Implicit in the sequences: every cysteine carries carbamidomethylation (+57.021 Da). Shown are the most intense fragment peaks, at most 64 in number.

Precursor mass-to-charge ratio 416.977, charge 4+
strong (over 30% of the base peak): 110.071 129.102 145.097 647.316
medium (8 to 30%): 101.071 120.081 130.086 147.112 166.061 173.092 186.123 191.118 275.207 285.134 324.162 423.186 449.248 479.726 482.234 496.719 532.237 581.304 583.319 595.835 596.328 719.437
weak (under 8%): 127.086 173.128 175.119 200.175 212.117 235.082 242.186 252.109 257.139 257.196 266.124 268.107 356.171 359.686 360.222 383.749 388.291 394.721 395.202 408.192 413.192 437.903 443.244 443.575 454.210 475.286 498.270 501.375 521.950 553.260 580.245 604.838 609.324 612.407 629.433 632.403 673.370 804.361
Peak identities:
mz,ion
101.07,imm(Q)
110.07,imm(H)
120.08,imm(F)
129.10,y1-H2O
130.09,y1-NH3
145.10,a2
147.11,y1
173.09,b2
257.20,y2-H2O
275.21,y2
356.17,internal-AFH
383.75,y6 2+
388.29,y3
413.19,internal-FHQ
449.25,y11 3+
498.27,y12 3+
501.38,y4
521.95,y13 3+
595.84,y10-H2O 2+
596.33,y10-NH3 2+
604.84,y10 2+
612.41,y5-NH3
629.43,y5
673.37,y11 2+
Sequence: TAFHQEQGHQLLKK
Reliability: very high
Modified residues: none; Theoretical neutral mass: 1663.8794 Da; Share of listed intensity explained: 56%; Source protein: Thiopurine S-methyltransferase (TPMT, P51580); Organism: Homo sapiens

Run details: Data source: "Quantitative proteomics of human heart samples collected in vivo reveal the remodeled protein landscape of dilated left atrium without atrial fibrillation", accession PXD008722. The sample was obtained from Homo sapiens. Sample details: material: right atrium biopsy; clinical group: mitral valve regurgitation; fraction: 2. Proteolysis: trypsin. Data were collected with HCD fragmentation on Q Exactive.